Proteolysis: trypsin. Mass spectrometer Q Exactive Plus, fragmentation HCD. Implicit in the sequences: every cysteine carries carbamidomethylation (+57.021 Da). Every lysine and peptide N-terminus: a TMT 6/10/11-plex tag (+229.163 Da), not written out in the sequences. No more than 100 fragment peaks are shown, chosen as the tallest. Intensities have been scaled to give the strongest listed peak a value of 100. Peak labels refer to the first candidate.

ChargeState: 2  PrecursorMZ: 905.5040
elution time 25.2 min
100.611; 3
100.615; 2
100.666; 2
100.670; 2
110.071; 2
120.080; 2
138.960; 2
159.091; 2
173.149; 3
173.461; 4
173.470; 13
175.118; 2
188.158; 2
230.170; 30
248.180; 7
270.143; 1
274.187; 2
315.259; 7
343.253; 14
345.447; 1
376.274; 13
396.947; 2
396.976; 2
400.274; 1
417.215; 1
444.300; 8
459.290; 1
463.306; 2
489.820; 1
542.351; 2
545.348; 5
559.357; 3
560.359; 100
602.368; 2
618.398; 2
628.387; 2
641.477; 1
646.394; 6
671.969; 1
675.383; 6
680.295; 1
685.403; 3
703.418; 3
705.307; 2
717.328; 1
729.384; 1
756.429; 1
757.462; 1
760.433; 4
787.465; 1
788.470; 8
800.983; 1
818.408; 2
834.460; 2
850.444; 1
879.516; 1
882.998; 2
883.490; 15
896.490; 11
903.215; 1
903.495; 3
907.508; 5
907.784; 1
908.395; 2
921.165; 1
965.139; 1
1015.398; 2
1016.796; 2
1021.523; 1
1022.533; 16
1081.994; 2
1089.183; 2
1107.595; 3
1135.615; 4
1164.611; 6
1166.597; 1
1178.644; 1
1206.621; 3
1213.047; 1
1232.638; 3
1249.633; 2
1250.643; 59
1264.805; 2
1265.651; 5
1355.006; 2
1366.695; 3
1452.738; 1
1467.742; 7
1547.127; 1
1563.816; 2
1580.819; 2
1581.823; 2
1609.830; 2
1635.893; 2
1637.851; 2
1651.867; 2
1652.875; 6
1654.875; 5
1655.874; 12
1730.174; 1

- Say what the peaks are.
  120.080: imm F; 230.170: tag ion; 315.259: a1; 343.253: b1; 376.274: y1; 444.300: b2; 463.306: y2; 542.351: y3-H2O; 545.348: b3; 560.359: y3; 618.398: a4; 628.387: b4-H2O; 646.394: b4; 675.383: y4; 685.403: b5-H2O; 703.418: b5; 760.433: b6; 788.470: y5; 879.516: a7; 896.490: parent-H2O^2; 903.495: y6; 907.508: b7; 1022.533: b8; 1135.615: b9; 1164.611: y9; 1232.638: b10-H2O; 1250.643: b10; 1265.651: y10; 1366.695: y11; 1467.742: y12

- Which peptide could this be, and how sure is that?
  ITTTGGFDLDPSK
Assignment confidence: 0.99
Lower-ranked matches: -

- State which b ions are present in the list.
  b1, b2, b3, b4, b5, b6, b7, b8, b9 and b10.

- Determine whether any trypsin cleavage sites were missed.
  None present.

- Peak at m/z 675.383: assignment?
  For m/z 675.383, the assignment is y4: the last 4 residues (DPSK), charge 1+.